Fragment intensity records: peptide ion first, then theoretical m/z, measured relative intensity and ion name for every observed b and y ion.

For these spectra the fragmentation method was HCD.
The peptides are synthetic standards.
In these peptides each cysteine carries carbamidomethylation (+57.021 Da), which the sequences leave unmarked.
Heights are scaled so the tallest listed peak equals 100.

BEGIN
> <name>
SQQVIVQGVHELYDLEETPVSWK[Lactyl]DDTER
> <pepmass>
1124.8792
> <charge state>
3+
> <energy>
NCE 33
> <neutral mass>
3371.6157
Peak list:
175.119 : 21 y1
216.098 : 32 b2
344.156 : 43 b3
405.209 : 25 y3
443.225 : 32 b4
520.236 : 18 y4
556.309 : 9 b5
635.263 : 15 y5
652.810 : 8 y10²⁺
655.377 : 6 b6
835.379 : 28 y6
1021.458 : 20 y7
1108.491 : 57 y8
1207.559 : 8 y9
1304.612 : 100 y10
1318.711 : 6 b12
1405.659 : 16 y11
1534.702 : 11 y12
1596.802 : 6 b14
1663.745 : 8 y13
END

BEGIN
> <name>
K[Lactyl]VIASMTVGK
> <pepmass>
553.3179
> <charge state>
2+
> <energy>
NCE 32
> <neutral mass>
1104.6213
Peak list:
147.113 : 39 y1
204.134 : 40 y2
300.192 : 54 b2
303.203 : 16 y3
402.220 : 8 b7²⁺
404.250 : 16 y4
413.276 : 9 b3
453.260 : 9 y9²⁺
484.313 : 1 b4
622.323 : 11 y6
693.360 : 35 y7
806.444 : 100 y8
905.512 : 10 y9
END

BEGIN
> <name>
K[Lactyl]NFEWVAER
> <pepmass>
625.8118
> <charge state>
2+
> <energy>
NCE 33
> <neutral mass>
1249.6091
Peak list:
175.119 : 100 y1
315.166 : 29 b2
375.199 : 14 y3
474.267 : 12 y4
660.346 : 33 y5
777.357 : 8 b5
789.389 : 18 y6
936.457 : 33 y7
1050.500 : 24 y8
END